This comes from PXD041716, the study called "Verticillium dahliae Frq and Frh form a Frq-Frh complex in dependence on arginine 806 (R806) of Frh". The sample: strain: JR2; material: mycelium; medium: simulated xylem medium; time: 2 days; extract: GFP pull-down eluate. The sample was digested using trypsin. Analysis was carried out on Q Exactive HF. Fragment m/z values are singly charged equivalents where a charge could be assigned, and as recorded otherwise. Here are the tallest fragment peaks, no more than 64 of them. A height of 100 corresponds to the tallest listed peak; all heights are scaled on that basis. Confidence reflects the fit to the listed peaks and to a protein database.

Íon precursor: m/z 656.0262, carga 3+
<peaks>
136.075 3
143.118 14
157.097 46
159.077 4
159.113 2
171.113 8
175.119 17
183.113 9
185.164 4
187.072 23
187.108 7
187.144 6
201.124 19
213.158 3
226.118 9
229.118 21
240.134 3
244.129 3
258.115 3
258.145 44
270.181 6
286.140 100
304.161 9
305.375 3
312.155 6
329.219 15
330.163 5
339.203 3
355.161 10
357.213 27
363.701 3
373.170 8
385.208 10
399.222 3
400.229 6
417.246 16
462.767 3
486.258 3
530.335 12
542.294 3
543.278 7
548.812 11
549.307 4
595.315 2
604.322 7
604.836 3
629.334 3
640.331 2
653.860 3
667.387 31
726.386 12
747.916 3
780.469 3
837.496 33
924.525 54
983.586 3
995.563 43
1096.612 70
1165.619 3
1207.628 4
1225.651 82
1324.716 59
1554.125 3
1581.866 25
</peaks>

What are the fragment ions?
b3 = 286.140; y11 = 1225.651; y10 = 1096.612; y12 = 1324.716; y8 = 924.525; b2 = 157.097; a3 = 258.145; y9 = 995.563; y7 = 837.496; y5 = 667.387; a4 = 357.213; y15 = 1581.866; internal-GE = 187.072; internal-EV = 229.118; internal-EV-28 = 201.124; y1 = 175.119; y3 = 417.246; internal-GI-28 = 143.118; y4 = 530.335; y10(2+) = 548.812; b4 = 385.208; internal-VSG-18 = 226.118; y2 = 304.161; internal-GI = 171.113; internal-GEVS = 373.170; y11-18(2+) = 604.322; internal-VS = 187.108; internal-GIV = 270.181; internal-IV-28 = 185.164; y11-18 = 1207.628; internal-AS = 159.077; y6 = 780.469; y14(2+) = 747.916; internal-VSG = 244.129; y12-18(2+) = 653.860; internal-GIVE = 399.222; y8(2+) = 462.767; internal-IV = 213.158; internal-VS-28 = 159.113

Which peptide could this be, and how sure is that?
* VGEVSGIVETASGLHIIER	99%